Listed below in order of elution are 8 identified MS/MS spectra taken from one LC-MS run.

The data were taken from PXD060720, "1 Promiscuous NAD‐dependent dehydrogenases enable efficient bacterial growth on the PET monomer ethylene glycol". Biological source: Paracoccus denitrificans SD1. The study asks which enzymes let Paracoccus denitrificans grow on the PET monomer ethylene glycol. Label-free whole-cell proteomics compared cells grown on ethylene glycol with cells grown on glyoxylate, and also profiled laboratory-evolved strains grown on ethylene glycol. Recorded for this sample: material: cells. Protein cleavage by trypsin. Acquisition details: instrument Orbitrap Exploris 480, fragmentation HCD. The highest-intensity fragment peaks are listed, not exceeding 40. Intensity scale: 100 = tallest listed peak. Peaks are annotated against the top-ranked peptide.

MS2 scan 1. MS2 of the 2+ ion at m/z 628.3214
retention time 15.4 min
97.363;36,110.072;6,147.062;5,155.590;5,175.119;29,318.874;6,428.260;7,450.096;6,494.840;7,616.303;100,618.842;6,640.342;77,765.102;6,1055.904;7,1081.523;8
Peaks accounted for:
m/z 616.303: y6
m/z 640.342: b6
m/z 175.119: y1
m/z 1081.523: b11
m/z 428.260: b4
Putative peptide: GLTRPDPAGTDR (confidence 90%)

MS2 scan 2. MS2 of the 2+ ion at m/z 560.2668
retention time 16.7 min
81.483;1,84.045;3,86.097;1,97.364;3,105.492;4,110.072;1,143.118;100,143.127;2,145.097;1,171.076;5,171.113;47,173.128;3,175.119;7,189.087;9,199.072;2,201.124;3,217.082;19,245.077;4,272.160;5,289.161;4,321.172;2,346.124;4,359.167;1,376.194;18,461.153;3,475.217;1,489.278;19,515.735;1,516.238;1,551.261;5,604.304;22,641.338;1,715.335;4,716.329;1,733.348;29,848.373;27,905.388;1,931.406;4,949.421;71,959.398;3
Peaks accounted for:
m/z 143.118: a2
m/z 949.421: y8
m/z 171.113: b2
m/z 733.348: y6
m/z 848.373: y7
m/z 604.304: y5
m/z 489.278: y4
m/z 217.082: int(TD)
m/z 376.194: y3
m/z 189.087: int(TD-CO)
m/z 175.119: y1
m/z 551.261: p-H2O 2+
m/z 272.160: b3
m/z 346.124: int(TDE)
m/z 289.161: y2
m/z 931.406: y8-H2O
m/z 715.335: y6-H2O
m/z 245.077: int(DE)
m/z 201.124: int(VT)
m/z 461.153: int(TDED)
m/z 173.128: int(VT-CO)
m/z 84.045: imm E-H2O
m/z 199.072: int(TD-H2O)
m/z 86.097: imm L/I
m/z 359.167: y3-NH3
m/z 475.217: y8 2+
Putative peptide: AVTDEDLSNR (confidence 99%)

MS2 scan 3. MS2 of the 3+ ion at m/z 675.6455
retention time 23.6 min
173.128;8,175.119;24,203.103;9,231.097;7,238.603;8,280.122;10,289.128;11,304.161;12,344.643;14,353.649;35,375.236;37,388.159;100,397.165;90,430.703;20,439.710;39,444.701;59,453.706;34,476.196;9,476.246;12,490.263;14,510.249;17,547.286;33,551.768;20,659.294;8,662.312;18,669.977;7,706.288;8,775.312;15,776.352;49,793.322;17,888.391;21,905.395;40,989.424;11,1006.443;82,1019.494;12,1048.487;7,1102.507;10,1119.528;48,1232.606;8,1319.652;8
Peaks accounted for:
m/z 388.159: b8-H2O 2+
m/z 397.165: b8 2+
m/z 1006.443: y9
m/z 444.701: b9-H2O 2+
m/z 776.352: y7
m/z 1119.528: y10
m/z 905.395: y8
m/z 353.649: b7 2+
m/z 453.706: b9 2+
m/z 547.286: y5
m/z 175.119: y1
m/z 888.391: b9-H2O
m/z 551.768: b11-H2O 2+
m/z 662.312: y6
m/z 510.249: b10 2+
m/z 793.322: b8
m/z 775.312: b8-H2O
m/z 344.643: b7-H2O 2+
m/z 476.246: y4
m/z 304.161: y2
m/z 1019.494: b10
m/z 289.128: b6 2+
m/z 989.424: y9-NH3
m/z 280.122: b6-H2O 2+
m/z 476.196: b5
m/z 203.103: int(TE-CO)
m/z 1319.652: y12
m/z 1232.606: y11
m/z 706.288: b7
m/z 238.603: b5 2+
m/z 231.097: int(TE)
m/z 669.977: p-NH3 3+
Putative peptide: HGSGHTESILTENDATAER (confidence 99%)

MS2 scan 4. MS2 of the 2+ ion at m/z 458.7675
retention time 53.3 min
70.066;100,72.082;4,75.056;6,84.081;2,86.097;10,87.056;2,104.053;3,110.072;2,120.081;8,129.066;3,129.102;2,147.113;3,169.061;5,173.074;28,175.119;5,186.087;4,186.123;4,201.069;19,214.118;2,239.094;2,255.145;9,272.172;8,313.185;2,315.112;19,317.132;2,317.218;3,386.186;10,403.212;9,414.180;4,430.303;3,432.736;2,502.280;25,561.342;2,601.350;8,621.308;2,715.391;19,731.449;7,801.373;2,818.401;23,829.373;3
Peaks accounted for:
m/z 86.097: imm L/I
m/z 731.449: y7
m/z 169.061: b2-NH3
m/z 186.087: b2
m/z 104.053: imm M
m/z 147.113: y1
m/z 317.218: y3
m/z 430.303: y4
m/z 561.342: y5
m/z 129.102: y1-H2O
m/z 84.081: imm K-NH3
Putative peptide: GQGLMLGLK (confidence 90%)

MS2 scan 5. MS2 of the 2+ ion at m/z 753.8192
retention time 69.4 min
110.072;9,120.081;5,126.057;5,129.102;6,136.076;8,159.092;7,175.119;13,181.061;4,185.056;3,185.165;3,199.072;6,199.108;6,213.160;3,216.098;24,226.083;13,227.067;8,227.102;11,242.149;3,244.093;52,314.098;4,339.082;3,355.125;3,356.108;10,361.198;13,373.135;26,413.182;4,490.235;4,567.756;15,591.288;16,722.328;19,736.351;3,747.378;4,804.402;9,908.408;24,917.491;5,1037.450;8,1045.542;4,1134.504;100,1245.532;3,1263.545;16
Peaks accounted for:
m/z 1134.504: y8
m/z 244.093: b2
m/z 373.135: b3
m/z 216.098: a2
m/z 908.408: y6
m/z 722.328: y5
m/z 1263.545: y9
m/z 591.288: y4
m/z 567.756: y8 2+
m/z 226.083: b2-H2O
m/z 361.198: y2
m/z 175.119: y1
m/z 227.102: int(EP)
m/z 356.108: b3-NH3
m/z 227.067: b2-NH3
m/z 1037.450: y7
m/z 159.092: imm W
m/z 199.108: int(EP-CO)
m/z 413.182: int(PEW)
m/z 355.125: b3-H2O
m/z 1245.532: y9-H2O
Putative peptide: NEEPEWMTEWR (confidence 99%)

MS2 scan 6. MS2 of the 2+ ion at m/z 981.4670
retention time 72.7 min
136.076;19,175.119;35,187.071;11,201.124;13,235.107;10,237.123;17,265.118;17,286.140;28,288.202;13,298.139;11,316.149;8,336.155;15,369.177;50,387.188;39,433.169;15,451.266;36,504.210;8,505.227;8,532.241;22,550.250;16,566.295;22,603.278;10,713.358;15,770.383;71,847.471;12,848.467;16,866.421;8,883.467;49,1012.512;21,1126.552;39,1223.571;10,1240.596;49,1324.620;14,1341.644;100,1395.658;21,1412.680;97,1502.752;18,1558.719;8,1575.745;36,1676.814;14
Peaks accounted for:
m/z 1341.644: y11
m/z 1412.680: y12
m/z 770.383: y6
m/z 369.177: b4-H2O
m/z 883.467: y7
m/z 1240.596: y10
m/z 387.188: b4
m/z 1126.552: y9
m/z 451.266: y3
m/z 1575.745: y13
m/z 175.119: y1
m/z 286.140: b3
m/z 532.241: b5-H2O
m/z 566.295: y4
m/z 1395.658: y12-NH3
m/z 1012.512: y8
m/z 136.076: imm Y
m/z 237.123: int(TY-CO)
m/z 265.118: int(TY)
m/z 550.250: b5
m/z 713.358: y5
m/z 336.155: int(TYA)
m/z 1324.620: y11-NH3
m/z 201.124: int(VT)
m/z 288.202: y2
m/z 298.139: int(DVT-H2O)
m/z 187.071: b2
m/z 235.107: int(YA)
m/z 603.278: b6-H2O
m/z 1223.571: y10-NH3
m/z 1558.719: y13-NH3
m/z 316.149: int(DVT)
Putative peptide: ADVTYATNNELGFDYLR (confidence 99%)

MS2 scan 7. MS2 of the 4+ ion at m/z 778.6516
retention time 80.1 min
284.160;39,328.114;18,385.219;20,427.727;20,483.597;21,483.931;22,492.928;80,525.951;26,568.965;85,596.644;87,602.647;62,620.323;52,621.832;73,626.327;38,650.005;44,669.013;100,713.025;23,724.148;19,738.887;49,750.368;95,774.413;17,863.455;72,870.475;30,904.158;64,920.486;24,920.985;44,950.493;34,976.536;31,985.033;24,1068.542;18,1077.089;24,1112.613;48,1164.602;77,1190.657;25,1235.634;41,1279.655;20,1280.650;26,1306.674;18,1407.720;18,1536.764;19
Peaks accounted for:
m/z 669.013: b19 3+
m/z 750.368: y6
m/z 568.965: b15 3+
m/z 492.928: b13 3+
m/z 1164.602: y10
m/z 621.832: b11 2+
m/z 863.455: y7
m/z 602.647: b16 3+
m/z 738.887: b13 2+
m/z 650.005: b18 3+
m/z 1235.634: y11
m/z 626.327: b17 3+
m/z 976.536: y8
m/z 525.951: b14 3+
m/z 385.219: b3
m/z 427.727: b7 2+
m/z 1536.764: y14
m/z 1306.674: y12
m/z 1068.542: b20 2+
m/z 328.114: int(PDD)
m/z 1407.720: y13
Putative peptide: IRDTRPDAVFAPHVETAAGMILPDDYIK (confidence 90%)

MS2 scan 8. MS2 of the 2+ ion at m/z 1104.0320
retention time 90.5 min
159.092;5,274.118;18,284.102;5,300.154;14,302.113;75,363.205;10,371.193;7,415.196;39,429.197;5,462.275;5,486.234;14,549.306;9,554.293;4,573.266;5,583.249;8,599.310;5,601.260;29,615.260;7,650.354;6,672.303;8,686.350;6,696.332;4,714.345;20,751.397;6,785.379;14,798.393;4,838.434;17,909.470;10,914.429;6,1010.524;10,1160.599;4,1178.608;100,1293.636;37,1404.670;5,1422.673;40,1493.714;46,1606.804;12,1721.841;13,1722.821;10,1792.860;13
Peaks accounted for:
m/z 1178.608: y12
m/z 302.113: b2
m/z 1493.714: y15
m/z 1422.673: y14
m/z 415.196: b3
m/z 1293.636: y13
m/z 601.260: b5
m/z 714.345: b6
m/z 274.118: a2
m/z 838.434: y8
m/z 300.154: int(IAD)
m/z 785.379: b7
m/z 486.234: b4
m/z 1792.860: y18
m/z 1606.804: y16
m/z 1010.524: y10
m/z 363.205: y3
m/z 909.470: y9
m/z 549.306: y5
m/z 583.249: b5-H2O
m/z 371.193: int(ADLA)
m/z 686.350: a6
m/z 751.397: y7
m/z 650.354: y6
m/z 914.429: b8
m/z 159.092: imm W
m/z 462.275: y4
m/z 284.102: b2-H2O
m/z 429.197: int(DLAE)
m/z 573.266: a5
m/z 1404.670: y14-H2O
m/z 1160.599: y12-H2O
m/z 696.332: b6-H2O
Putative peptide: DWIADLAEDPATASTTSVCLK (confidence 90%)